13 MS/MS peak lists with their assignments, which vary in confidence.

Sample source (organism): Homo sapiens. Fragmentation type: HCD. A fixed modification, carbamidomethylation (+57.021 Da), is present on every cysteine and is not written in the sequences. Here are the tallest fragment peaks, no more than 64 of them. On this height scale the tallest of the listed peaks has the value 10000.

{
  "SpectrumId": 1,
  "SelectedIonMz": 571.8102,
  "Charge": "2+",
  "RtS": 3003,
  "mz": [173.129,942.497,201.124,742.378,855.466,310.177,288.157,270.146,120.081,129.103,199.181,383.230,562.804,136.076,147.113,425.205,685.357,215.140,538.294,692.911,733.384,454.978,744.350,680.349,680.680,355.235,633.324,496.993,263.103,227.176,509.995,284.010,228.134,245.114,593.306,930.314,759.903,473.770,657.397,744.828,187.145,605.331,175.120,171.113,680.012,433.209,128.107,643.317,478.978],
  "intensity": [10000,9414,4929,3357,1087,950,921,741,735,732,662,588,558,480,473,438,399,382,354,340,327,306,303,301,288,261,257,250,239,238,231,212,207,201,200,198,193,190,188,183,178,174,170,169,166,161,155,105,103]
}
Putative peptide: TVSIGFLDYK
Estimated confidence: 99%
Formula: C54H83N11O16 | Theoretical neutral mass: 1141.6019 Da | Intensity explained: 84% | Bond coverage: 8 of 9 | Species: Homo sapiens
Fragment ions: 120.081 = imm F, 129.103 = y1-H2O+, 136.076 = imm Y, 147.113 = y1+, 171.113 = internal IG, 173.129 = a2+, 201.124 = b2+, 270.146 = b3-H2O+, 288.157 = b3+, 310.177 = y2+, 383.230 = b4-H2O+, 425.205 = y3+, 433.209 = internal GFLD, 538.294 = y4+, 562.804 = p-H2O++, 605.331 = b6+, 685.357 = y5+, 742.378 = y6+, 855.466 = y7+, 942.497 = y8+

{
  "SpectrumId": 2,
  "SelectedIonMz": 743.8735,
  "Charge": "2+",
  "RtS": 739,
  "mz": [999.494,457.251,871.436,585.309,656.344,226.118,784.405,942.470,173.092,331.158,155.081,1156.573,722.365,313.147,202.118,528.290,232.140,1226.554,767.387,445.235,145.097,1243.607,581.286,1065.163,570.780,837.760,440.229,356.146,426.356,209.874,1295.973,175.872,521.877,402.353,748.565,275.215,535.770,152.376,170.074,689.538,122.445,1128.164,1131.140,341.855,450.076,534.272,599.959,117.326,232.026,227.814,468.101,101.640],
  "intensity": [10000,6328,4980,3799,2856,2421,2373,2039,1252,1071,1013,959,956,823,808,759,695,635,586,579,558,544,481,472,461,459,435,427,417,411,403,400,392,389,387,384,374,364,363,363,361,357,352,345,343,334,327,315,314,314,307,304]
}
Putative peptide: ATASR[+0.9840]GASQAGAPQGR
Estimated confidence: 99%
Formula: C58H99N23O23 | Theoretical neutral mass: 1485.7284 Da | Intensity explained: 76% | Bond coverage: 12 of 15 | Species: Homo sapiens
Fragment ions: 145.097 = a2+, 155.081 = b2-H2O+, 173.092 = b2+, 226.118 = b3-H2O+, 232.140 = y2+, 313.147 = b4-H2O+, 331.158 = b4+, 440.229 = y4-NH3+, 457.251 = y4+, 528.290 = y5+, 585.309 = y6+, 656.344 = y7+, 767.387 = y8-NH3+, 784.405 = y8+, 871.436 = y9+, 942.470 = y10+, 999.494 = y11+, 1156.573 = y12+, 1243.607 = y13+

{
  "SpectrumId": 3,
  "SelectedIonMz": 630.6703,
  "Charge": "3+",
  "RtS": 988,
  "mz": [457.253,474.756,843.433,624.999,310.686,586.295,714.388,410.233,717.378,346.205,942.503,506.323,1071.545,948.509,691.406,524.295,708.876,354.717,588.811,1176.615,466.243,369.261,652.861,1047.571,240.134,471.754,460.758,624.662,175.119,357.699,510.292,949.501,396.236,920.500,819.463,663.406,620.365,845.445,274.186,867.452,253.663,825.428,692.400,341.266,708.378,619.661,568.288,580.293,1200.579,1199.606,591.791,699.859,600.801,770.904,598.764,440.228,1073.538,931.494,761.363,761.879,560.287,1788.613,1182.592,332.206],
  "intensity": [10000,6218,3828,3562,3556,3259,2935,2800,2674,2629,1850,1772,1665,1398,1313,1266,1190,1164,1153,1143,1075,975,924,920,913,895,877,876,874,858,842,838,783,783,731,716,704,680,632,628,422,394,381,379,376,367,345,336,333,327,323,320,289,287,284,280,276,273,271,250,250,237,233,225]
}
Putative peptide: RVLHNAQEVEKEPGQR
Estimated confidence: 99%
Formula: C79H132N28O26 | Theoretical neutral mass: 1888.9868 Da | Intensity explained: 82% | Bond coverage: 12 of 15 | Species: Homo sapiens
Fragment ions: 175.119 = y1+, 253.663 = b4++, 310.686 = b5++, 341.266 = a3+, 346.205 = b6++, 357.699 = y6++, 369.261 = b3+, 410.233 = b7++, 440.228 = y4-NH3+, 457.253 = y4+, 466.243 = b8-NH3++, 471.754 = y8++, 474.756 = b8++, 506.323 = b4+, 568.288 = y5-H2O+, 580.293 = b10-NH3++, 586.295 = y5+, 588.811 = b10++, 591.791 = y10-NH3++, 620.365 = b5+, 624.662 = p-H2O+++, 624.999 = p-NH3+++, 652.861 = b11++, 663.406 = a6+, 691.406 = b6+, 708.378 = b12-H2O++, 714.388 = y6+, 717.378 = b12++, 819.463 = b7+, 825.428 = y7-H2O+, 843.433 = y7+, 867.452 = y15++, 942.503 = y8+, 948.509 = b8+, 1047.571 = b9+, 1071.545 = y9+, 1176.615 = b10+, 1199.606 = y10+

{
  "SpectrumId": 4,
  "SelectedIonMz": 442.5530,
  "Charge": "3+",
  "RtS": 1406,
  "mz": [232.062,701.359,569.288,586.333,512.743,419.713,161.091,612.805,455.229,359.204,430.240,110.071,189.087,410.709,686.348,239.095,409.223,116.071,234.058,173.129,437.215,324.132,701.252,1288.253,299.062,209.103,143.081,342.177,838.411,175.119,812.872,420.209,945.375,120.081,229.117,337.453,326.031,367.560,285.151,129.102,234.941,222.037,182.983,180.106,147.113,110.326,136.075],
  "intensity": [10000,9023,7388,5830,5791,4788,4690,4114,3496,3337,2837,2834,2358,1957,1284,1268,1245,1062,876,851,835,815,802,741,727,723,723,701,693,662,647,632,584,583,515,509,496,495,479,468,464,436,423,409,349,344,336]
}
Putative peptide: TSIDAHN[+0.9840]GVAPSR
Estimated confidence: 99%
Formula: C54H88N18O21 | Theoretical neutral mass: 1324.6371 Da | Intensity explained: 71% | Bond coverage: 10 of 12 | Species: Homo sapiens
Fragment ions: 110.071 = imm H, 161.091 = a2+, 175.119 = y1+, 180.106 = y3++, 189.087 = b2+, 209.103 = internal AH, 229.117 = internal ID, 285.151 = y6-NH3++, 324.132 = internal DAH, 342.177 = y3-NH3+, 359.204 = y3+, 410.709 = y8-H2O++, 419.713 = y8++, 430.240 = y4+, 437.215 = internal IDAH, 455.229 = y9++, 512.743 = y10++, 569.288 = y11++, 586.333 = y6+, 612.805 = y12++, 701.359 = y7+, 838.411 = y8+

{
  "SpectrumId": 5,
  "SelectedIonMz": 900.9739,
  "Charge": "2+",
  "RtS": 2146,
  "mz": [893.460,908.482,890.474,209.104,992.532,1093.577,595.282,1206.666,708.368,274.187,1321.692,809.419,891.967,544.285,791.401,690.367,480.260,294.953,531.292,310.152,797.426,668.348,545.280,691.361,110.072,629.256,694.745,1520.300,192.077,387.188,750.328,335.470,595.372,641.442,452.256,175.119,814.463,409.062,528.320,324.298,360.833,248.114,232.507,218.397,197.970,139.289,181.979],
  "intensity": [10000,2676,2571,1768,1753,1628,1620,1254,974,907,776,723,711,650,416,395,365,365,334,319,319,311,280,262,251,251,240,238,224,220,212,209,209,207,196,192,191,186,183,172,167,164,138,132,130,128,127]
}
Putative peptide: AHTGLDLTVPQHQEVR
Estimated confidence: 99%
Formula: C77H125N25O25 | Theoretical neutral mass: 1799.9278 Da | Intensity explained: 84% | Bond coverage: 11 of 15 | Species: Homo sapiens
Fragment ions: 110.072 = imm H, 175.119 = y1+, 209.104 = b2+, 274.187 = y2+, 310.152 = b3+, 387.188 = internal TGLD, 480.260 = b5+, 531.292 = y4+, 595.282 = b6+, 668.348 = y5+, 690.367 = b7-H2O+, 708.368 = b7+, 791.401 = b8-H2O+, 809.419 = b8+, 890.474 = b9-H2O+, 891.967 = p-H2O++, 893.460 = y7+, 908.482 = b9+, 992.532 = y8+, 1093.577 = y9+, 1206.666 = y10+, 1321.692 = y11+

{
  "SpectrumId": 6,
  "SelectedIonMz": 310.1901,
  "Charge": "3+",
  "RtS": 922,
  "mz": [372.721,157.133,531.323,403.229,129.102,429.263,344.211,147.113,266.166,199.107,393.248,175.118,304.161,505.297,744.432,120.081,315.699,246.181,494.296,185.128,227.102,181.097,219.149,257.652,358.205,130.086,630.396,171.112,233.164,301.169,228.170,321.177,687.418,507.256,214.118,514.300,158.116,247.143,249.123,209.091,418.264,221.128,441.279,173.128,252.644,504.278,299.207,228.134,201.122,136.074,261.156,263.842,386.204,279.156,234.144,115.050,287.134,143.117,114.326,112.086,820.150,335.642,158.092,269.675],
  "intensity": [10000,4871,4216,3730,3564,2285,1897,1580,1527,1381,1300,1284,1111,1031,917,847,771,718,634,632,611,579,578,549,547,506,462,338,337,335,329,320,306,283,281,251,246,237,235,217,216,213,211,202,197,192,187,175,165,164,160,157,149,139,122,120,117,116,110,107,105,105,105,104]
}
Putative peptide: ALGGVKVER
Estimated confidence: 99%
Formula: C40H73N13O12 | Theoretical neutral mass: 927.5502 Da | Intensity explained: 66% | Bond coverage: 8 of 8 | Species: Homo sapiens
Fragment ions: 112.086 = imm R-NH3, 115.050 = internal GG, 143.117 = internal LG-CO, 157.133 = a2+, 158.092 = y1-NH3+, 171.112 = internal LG, 175.118 = y1+, 185.128 = b2+, 214.118 = internal GGV, 228.134 = internal LGG, 228.170 = internal VK, 257.652 = y4-NH3++, 266.166 = y4++, 287.134 = y2-NH3+, 304.161 = y2+, 315.699 = y5++, 344.211 = y6++, 372.721 = y7++, 386.204 = y3-NH3+, 403.229 = y3+, 429.263 = y8++, 514.300 = y4-NH3+, 531.323 = y4+, 630.396 = y5+, 687.418 = y6+, 744.432 = y7+

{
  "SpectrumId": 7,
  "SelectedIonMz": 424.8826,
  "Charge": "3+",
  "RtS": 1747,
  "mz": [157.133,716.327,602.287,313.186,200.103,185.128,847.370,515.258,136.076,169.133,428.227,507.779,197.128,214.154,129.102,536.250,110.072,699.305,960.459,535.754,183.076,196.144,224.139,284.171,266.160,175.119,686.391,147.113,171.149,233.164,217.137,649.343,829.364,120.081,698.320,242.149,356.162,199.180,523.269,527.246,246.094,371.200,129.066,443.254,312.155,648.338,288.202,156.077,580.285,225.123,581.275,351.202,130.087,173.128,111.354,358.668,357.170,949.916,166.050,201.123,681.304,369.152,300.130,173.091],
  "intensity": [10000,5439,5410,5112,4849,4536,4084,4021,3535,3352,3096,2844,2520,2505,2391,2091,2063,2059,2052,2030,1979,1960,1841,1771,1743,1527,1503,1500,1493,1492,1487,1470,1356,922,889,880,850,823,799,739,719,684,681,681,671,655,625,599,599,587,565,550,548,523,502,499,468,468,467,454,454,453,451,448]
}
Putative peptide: LAQLMNSSGSHK
Estimated confidence: 99%
Formula: C52H89N17O18S | Theoretical neutral mass: 1271.6292 Da | Intensity explained: 64% | Bond coverage: 11 of 11 | Species: Homo sapiens
Fragment ions: 110.072 = imm H, 129.102 = y1-H2O+, 130.087 = y1-NH3+, 147.113 = y1+, 157.133 = a2+, 185.128 = b2+, 200.103 = internal AQ, 214.154 = internal QL-CO, 242.149 = internal QL, 266.160 = y2-H2O+, 284.171 = y2+, 313.186 = b3+, 358.668 = y7++, 369.152 = internal SGSH, 371.200 = y3+, 428.227 = y4+, 515.258 = y5+, 535.754 = y10-H2O++, 536.250 = y10-NH3++, 580.285 = y11++, 602.287 = y6+, 698.320 = y7-H2O+, 699.305 = y7-NH3+, 716.327 = y7+, 829.364 = y8-H2O+, 847.370 = y8+, 960.459 = y9+

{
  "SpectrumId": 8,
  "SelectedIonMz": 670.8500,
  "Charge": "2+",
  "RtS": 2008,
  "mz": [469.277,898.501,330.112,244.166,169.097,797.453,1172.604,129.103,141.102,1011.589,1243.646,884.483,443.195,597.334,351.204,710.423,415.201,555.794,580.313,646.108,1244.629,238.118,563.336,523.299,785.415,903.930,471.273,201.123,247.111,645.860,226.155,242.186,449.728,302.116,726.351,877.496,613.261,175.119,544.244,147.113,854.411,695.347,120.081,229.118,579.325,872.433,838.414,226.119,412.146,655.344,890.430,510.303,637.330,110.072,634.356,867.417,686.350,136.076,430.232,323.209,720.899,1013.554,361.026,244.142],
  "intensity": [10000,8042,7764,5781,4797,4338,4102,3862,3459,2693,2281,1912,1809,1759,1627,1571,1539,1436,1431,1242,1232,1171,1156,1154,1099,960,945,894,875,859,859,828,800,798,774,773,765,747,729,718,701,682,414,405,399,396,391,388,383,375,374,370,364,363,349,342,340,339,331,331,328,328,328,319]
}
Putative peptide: PACITSIQPGAPK as its M+1 isotope
Estimated confidence: 90%
Formula: C58H98N16O18S | Theoretical neutral mass: 1338.6966 Da | Intensity explained: 52% | Bond coverage: 9 of 12 | Species: Homo sapiens
Fragment ions: 129.103 = y1-H2O+, 141.102 = a2+, 147.113 = y1+, 169.097 = b2+, 201.123 = internal SI, 226.119 = internal QP, 226.155 = y2-H2O+, 244.166 = y2+, 430.232 = internal TSIQ, 469.277 = y5+, 580.313 = y6-NH3+, 597.334 = y6+, 710.423 = y7+, 797.453 = y8+, 854.411 = b8-NH3+, 898.501 = y9+, 1011.589 = y10+

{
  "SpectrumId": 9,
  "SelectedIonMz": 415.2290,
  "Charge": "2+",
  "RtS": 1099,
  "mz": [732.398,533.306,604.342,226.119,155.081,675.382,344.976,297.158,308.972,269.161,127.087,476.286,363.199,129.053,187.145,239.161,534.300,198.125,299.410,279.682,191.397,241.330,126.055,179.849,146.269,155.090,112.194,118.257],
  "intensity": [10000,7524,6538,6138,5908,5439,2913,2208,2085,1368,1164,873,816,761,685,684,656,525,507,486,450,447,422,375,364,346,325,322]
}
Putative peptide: PGAAGLTSR
Estimated confidence: 99%
Formula: C34H60N12O12 | Theoretical neutral mass: 828.4454 Da | Intensity explained: 80% | Bond coverage: 6 of 8 | Species: Homo sapiens
Fragment ions: 127.087 = a2+, 155.081 = b2+, 198.125 = a3+, 226.119 = b3+, 269.161 = a4+, 297.158 = b4+, 363.199 = y3+, 476.286 = y4+, 533.306 = y5+, 604.342 = y6+, 675.382 = y7+, 732.398 = y8+

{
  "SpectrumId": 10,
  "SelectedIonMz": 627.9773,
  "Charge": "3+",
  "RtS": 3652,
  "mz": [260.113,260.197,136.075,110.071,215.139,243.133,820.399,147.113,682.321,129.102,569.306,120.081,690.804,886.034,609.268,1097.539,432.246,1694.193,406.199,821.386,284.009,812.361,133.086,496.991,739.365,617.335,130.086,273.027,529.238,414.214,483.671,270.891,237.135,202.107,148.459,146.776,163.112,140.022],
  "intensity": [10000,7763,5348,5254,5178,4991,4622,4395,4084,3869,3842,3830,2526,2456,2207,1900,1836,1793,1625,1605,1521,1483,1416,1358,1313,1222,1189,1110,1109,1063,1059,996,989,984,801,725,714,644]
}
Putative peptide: LEYIHEHEYVHGDIK
Estimated confidence: 99%
Formula: C86H124N22O26 | Theoretical neutral mass: 1880.9057 Da | Intensity explained: 60% | Bond coverage: 8 of 14 | Species: Homo sapiens
Fragment ions: 110.071 = imm H, 129.102 = y1-H2O+, 130.086 = y1-NH3+, 136.075 = imm Y, 147.113 = y1+, 215.139 = a2+, 237.135 = internal VH, 243.133 = b2+, 260.197 = y2+, 406.199 = b3+, 414.214 = internal YIH, 432.246 = y4+, 529.238 = internal HEYV, 569.306 = y5+, 682.321 = y11++, 820.399 = y13++, 1097.539 = y9+

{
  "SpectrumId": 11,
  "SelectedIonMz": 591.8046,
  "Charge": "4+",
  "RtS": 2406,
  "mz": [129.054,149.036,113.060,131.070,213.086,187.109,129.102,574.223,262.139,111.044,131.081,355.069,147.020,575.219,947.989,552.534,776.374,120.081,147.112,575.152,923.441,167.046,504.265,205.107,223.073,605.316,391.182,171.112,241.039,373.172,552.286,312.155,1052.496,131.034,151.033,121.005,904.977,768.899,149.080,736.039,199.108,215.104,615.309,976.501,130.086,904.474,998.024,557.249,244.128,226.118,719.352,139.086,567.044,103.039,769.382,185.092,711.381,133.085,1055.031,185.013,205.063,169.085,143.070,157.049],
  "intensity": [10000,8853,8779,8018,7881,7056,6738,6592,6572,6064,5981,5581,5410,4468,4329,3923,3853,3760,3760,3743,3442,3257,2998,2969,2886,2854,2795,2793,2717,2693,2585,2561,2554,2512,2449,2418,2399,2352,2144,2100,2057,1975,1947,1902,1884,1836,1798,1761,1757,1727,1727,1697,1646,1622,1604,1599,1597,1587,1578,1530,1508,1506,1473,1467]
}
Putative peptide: GTPDVSSALDKLKEFGNTLEDK
Estimated confidence: 99%
Formula: C102H166N26O38 | Theoretical neutral mass: 2363.1856 Da | Intensity explained: 37% | Bond coverage: 15 of 21 | Species: Homo sapiens
Fragment ions: 120.081 = imm F, 129.102 = y1-H2O+, 130.086 = y1-NH3+, 131.081 = a2+, 147.112 = y1+, 244.128 = y2-H2O+, 262.139 = y2+, 312.155 = internal PDV, 373.172 = y3-H2O+, 391.182 = y3+, 504.265 = y4+, 552.286 = y20++++, 552.534 = y20++++ isotope, 557.249 = b6+, 605.316 = y5+, 711.381 = y12++, 719.352 = y6+, 736.039 = y20+++, 768.899 = y13++, 776.374 = y7+, 904.474 = y16++, 904.977 = y16++ isotope, 923.441 = y8+, 947.989 = y17++, 1052.496 = y9+, 1055.031 = y19++

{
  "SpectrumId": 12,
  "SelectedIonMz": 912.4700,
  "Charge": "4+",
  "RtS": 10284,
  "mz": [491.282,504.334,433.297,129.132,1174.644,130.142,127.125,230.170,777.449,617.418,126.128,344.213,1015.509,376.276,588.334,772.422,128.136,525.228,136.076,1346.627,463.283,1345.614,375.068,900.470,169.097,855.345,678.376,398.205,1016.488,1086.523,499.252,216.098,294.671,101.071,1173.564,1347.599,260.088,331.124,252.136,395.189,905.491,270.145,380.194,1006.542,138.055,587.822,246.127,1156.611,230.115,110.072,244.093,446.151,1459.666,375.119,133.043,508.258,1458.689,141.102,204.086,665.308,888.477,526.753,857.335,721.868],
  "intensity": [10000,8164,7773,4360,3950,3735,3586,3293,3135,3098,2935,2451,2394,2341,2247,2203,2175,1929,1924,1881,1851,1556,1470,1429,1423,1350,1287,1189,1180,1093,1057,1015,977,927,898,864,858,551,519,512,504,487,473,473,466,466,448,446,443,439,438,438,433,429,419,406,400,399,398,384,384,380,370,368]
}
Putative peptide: TQFQCITGDSYDRQIFVKTALSASRRLEQLN as its M+1 isotope
Estimated confidence: 60%
Fragment ions: 101.071 = imm Q, 133.043 = imm C(cam), 136.076 = imm Y, 230.115 = b2+, 772.422 = y6+, 1156.611 = y10-NH3+

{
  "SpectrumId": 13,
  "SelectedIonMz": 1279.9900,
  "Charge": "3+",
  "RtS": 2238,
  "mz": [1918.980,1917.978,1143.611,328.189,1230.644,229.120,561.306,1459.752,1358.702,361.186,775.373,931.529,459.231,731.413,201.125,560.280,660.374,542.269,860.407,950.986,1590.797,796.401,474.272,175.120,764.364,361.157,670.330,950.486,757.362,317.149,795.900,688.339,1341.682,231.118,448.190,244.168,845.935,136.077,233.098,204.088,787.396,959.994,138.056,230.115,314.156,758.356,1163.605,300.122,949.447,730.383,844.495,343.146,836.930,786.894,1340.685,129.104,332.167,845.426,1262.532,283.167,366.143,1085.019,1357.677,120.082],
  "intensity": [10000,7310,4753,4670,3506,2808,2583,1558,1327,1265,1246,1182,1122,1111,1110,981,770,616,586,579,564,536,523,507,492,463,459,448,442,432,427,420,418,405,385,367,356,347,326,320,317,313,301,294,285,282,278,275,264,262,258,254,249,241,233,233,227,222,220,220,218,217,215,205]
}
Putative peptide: [+43.0058]-QTQVFISLLLWISGAYGDIVMTQSPDSLAVSLGER
Estimated confidence: 90%
Formula: C172H273N43O54S | Theoretical neutral mass: 3836.9659 Da | Intensity explained: 85% | Bond coverage: 14 of 34 | Species: Homo sapiens
Fragment ions: 120.082 = imm F, 136.077 = imm Y, 175.120 = y1+, 201.125 = internal IS, 229.120 = internal DI, 230.115 = internal TQ, 231.118 = internal VM, 233.098 = internal MT, 300.122 = internal SPD, 314.156 = internal VMT-H2O, 317.149 = internal TQS, 328.189 = internal DIV, 332.167 = internal VMT, 343.146 = internal MTQ-H2O, 361.157 = internal MTQ, 361.186 = y3+, 448.190 = internal MTQS, 459.231 = internal DIVM, 474.272 = y4+, 561.306 = y5+, 660.374 = y6+, 730.383 = y14++, 731.413 = y7+, 786.894 = y15-H2O++, 787.396 = y15-H2O++ isotope, 795.900 = y15++, 796.401 = y15++ isotope, 844.495 = y8+, 931.529 = y9+, 950.486 = y18-H2O++, 950.986 = y18-NH3++, 1143.611 = y11+, 1230.644 = y12+, 1340.685 = y13-H2O+, 1341.682 = y13-NH3+, 1358.702 = y13+, 1459.752 = y14+, 1590.797 = y15+, 1917.978 = y18+, 1918.980 = y18+ isotope